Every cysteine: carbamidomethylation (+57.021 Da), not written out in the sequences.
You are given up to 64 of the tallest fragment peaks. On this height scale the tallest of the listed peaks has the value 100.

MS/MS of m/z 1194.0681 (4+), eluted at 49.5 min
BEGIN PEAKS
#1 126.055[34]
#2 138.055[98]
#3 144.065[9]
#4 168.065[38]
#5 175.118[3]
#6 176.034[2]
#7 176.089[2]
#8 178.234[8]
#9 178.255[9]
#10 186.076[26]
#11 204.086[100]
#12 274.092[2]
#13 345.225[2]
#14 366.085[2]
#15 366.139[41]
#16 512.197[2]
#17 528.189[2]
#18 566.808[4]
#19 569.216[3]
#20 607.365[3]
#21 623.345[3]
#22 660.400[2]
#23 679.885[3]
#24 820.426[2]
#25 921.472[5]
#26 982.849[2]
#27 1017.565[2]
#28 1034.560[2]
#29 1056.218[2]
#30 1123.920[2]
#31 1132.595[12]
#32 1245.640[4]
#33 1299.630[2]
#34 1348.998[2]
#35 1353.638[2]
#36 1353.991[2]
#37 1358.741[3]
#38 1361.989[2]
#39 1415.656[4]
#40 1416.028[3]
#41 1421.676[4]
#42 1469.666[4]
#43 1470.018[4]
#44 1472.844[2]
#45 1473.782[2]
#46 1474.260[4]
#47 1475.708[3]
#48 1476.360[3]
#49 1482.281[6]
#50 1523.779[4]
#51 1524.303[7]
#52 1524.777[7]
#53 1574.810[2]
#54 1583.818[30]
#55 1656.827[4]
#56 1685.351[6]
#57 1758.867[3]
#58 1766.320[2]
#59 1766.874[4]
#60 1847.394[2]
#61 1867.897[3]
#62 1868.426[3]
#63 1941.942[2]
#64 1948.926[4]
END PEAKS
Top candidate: LSLHRPALEDLLLGSEAN[Glycan:HexNAc5Hex4Fuc1]LTCTLTGLR [90%]
Mods: an N-glycan of composition HexNAc5Hex4Fuc1 on N18
Formula: C198H334N42O90S
Calculated monoisotopic mass: 4772.2571 Da
Precursor mass error: -2.9 ppm
Matched intensity: 73%
Bonds covered: 11 of 26
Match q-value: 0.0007
Measured neutral mass: 4772.243 Da
Order not fixed by the main ion series: L1-R5, P6-E9, L13-N18, T22-T24, G25-L26
Assigned peaks: 175.118 y1, 345.225 y3, 660.400 y6, 820.426 y7, 921.472 y8, 1034.560 y9, 607.365 b5, 1017.565 b9, 1132.595 b10, 566.808 b10^2, 623.345 b11^2, 679.885 b12^2, 1475.708 y14-NH3, 138.055 oxonium HexNAc fragment, 144.065 oxonium HexNAc fragment, 168.065 oxonium HexNAc-2H2O, 186.076 oxonium HexNAc-H2O, 204.086 oxonium HexNAc, 366.139 oxonium HexHexNAc, 512.197 oxonium HexHexNAcFuc, 528.189 oxonium Hex2HexNAc, 1056.218 Y1^3, 1123.920 Y2^3, 1482.281 Y0^2, 1583.818 Y1^2, 1685.351 Y2^2

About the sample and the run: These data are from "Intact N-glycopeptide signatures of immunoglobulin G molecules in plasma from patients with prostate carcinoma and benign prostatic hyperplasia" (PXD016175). Sample details: organism: Homo sapiens; material: blood plasma, purified IgG; clinical group: benign prostatic hyperplasia; extract: HILIC N-glycopeptide enrichment. Peptides were produced with trypsin as the protease. MS instrument: Orbitrap Fusion Lumos | fragmentation: HCD.